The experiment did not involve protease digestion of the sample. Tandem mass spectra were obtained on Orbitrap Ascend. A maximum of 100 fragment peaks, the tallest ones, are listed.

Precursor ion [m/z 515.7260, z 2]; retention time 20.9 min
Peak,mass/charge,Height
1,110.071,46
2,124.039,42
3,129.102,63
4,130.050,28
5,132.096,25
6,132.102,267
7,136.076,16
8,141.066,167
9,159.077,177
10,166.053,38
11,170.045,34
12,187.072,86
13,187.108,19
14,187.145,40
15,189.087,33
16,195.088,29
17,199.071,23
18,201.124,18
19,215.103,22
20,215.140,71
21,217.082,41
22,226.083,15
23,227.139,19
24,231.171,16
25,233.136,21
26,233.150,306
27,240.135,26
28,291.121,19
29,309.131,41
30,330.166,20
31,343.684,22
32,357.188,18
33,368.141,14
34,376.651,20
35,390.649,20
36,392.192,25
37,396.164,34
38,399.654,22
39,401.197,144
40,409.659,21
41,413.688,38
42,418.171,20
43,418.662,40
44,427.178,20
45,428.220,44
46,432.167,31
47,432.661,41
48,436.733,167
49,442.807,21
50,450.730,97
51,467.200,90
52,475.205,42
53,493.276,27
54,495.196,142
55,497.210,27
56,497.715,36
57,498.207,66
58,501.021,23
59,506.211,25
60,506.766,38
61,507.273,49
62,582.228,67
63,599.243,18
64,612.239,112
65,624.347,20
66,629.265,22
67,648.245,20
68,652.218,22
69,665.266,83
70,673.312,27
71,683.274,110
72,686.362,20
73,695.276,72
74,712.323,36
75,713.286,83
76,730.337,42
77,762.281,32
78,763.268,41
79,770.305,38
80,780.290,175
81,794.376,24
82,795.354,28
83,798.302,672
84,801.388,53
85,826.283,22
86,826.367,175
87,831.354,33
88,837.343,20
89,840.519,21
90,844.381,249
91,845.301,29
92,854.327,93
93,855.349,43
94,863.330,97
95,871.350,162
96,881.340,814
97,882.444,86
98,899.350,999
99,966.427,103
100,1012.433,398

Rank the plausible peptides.
GENGHSTDTL
Reliability: secure

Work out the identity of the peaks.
[(899.350, "b9"), (881.340, "b9-H2O"), (798.302, "b8"), (233.150, "y2"), (132.102, "y1"), (844.381, "y8"), (159.077, "a2"), (780.290, "b8-H2O"), (826.367, "y8-H2O"), (871.350, "a9"), (495.196, "b5"), (683.274, "b7"), (467.200, "a5"), (187.072, "b2"), (665.266, "b7-H2O"), (215.140, "y2-H2O"), (582.228, "b6"), (110.071, "imm(H)"), (730.337, "y7"), (217.082, "int TD"), (309.131, "int NGH"), (413.688, "y8-H2O++"), (770.305, "a8"), (712.323, "y7-H2O"), (396.164, "int NGHS"), (189.087, "int ST"), (195.088, "int GH"), (673.312, "y6"), (199.071, "int TD-H2O"), (399.654, "b8++"), (390.649, "b8-H2O++"), (330.166, "y3-H2O")]